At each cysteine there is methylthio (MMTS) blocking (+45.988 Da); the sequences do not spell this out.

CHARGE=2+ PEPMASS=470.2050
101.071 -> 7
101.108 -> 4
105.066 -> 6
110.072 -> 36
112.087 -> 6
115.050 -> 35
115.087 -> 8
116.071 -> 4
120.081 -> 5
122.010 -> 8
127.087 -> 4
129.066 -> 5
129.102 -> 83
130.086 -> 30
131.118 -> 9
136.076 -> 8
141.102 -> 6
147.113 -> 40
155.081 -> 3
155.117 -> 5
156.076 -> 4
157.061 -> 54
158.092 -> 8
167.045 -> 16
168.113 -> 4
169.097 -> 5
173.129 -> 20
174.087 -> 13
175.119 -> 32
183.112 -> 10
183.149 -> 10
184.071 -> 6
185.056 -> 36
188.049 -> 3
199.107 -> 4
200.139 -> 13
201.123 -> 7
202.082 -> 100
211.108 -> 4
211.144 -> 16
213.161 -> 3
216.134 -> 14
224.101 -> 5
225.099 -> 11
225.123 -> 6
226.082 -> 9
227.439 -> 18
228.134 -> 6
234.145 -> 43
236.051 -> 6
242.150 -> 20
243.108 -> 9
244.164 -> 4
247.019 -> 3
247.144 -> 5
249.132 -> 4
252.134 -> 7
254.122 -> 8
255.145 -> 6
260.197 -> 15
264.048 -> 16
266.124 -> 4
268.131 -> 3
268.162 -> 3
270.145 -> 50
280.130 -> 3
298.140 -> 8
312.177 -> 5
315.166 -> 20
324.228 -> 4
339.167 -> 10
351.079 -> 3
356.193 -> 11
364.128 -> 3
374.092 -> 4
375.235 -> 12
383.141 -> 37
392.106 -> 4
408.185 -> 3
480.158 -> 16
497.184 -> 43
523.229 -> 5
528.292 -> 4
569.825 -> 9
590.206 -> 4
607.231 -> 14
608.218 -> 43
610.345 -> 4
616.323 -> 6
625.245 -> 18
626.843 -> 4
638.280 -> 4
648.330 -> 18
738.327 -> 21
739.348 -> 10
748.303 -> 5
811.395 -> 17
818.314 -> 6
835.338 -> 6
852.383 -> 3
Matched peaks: {"147.113": "y1 +K", "234.145": "y2 +S", "383.141": "y3 +C", "497.184": "y4 +N", "625.245": "y5 +Q", "738.327": "y6 +L", "202.082": "b2 +SN", "315.166": "b3 +L", "129.102": "y1-H2O", "130.086": "y1-NH3", "216.134": "y2-H2O", "480.158": "y4-NH3", "607.231": "y5-H2O", "608.218": "y5-NH3", "835.338": "y7-NH3", "184.071": "b2-H2O", "185.056": "b2-NH3", "298.140": "b3-NH3", "174.087": "a2", "351.079": "internal-NCS", "356.193": "internal-NLQ", "392.106": "internal-QNC", "101.071": "Imm-Q", "101.108": "Imm-K"}
ID: SNLQNCSK (99%)
Theoretical neutral mass: 938.3950 Da
Error: +0.5 ppm
Cleavages seen: 6 of 7
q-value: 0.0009
Protein's organism: Homo sapiens
Observed mass: 938.395 Da
Residues whose order the peaks leave open: S1-N2

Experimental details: The sample under study is from Homo sapiens. The sample: strain: HEK293T; material: whole-cell lysate; extract: none (whole-cell digest); pool: Control-PEROXO and HA-PEROXO cells combined, high pH fractionated. Protein cleavage by trypsin. Note that the instrument was Q Exactive HF-X.